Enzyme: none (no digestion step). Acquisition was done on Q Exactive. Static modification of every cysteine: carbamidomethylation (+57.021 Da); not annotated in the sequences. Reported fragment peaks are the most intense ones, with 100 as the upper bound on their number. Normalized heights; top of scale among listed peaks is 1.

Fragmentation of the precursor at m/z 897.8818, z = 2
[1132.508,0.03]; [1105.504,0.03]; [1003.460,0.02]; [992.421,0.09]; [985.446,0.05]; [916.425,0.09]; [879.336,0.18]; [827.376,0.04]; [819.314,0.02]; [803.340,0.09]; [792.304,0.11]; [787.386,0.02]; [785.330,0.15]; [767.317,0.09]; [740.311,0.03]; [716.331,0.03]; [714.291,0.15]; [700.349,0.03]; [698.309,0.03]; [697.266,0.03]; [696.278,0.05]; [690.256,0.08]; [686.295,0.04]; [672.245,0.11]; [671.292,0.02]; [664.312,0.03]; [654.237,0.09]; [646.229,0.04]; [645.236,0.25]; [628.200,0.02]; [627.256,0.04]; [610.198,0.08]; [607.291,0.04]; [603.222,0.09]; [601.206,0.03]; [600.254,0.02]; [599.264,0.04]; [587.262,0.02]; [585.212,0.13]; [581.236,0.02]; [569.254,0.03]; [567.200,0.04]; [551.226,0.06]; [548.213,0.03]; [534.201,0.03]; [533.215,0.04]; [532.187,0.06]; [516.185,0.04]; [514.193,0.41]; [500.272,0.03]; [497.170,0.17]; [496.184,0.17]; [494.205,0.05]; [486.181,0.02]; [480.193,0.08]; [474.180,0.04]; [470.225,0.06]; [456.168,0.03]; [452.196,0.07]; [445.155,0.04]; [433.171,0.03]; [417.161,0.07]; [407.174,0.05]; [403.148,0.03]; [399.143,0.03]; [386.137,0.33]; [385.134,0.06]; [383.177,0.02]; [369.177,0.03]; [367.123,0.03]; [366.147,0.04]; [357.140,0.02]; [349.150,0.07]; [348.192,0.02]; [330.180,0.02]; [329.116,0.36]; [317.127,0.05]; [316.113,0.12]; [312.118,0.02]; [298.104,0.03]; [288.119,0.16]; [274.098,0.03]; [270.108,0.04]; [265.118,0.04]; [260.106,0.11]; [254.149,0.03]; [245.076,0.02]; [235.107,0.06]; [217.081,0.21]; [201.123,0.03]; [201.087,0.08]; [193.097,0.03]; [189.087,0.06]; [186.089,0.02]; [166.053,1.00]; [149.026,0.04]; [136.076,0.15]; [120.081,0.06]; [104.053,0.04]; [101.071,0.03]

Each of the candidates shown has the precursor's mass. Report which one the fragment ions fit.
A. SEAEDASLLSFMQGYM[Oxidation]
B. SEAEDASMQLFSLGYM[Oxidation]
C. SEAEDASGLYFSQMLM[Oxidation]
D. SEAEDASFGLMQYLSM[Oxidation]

A = SEAEDASLLSFMQGYM[Oxidation]. Count the b and y ions that match: 18 for A, 10 for B, 8 for C and 8 for D.

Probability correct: 0.99
Peak identities:
Imm-Q 101.07
Imm-M 104.05
Imm-F 120.08
Imm-Y 136.08
y1 166.05
internal QG 186.09
a2 189.09
internal EA 201.09
internal SL 201.12
b2 217.08
internal SF 235.11
internal ED 245.08
internal MQ 260.11
y2-CH4SO 265.12
b3-H2O 270.11
b3 288.12
internal AED-H2O 298.10
internal AED 316.11
internal MQG 317.13
y2 329.12
internal LSF-H2O 330.18
internal LSF 348.19
internal QGY 349.15
internal SFM 366.15
y3 386.14
internal EDAS 403.15
internal FMQ 407.17
b4 417.16
internal EAED 445.16
internal MQGY 480.19
internal SFMQ 494.21
y4-H2O 496.18
y4-NH3 497.17
y4 514.19
b5 532.19
y5-CH4SO 581.24
b6-H2O 585.21
b6 603.22
y5 645.24
b7-H2O 672.25
b7 690.26
b8-H2O 785.33
y6 792.30
b8 803.34
y7 879.34
b9 916.43
b10-H2O 985.45
y8 992.42
b10 1003.46
y9 1105.50
b11-H2O 1132.51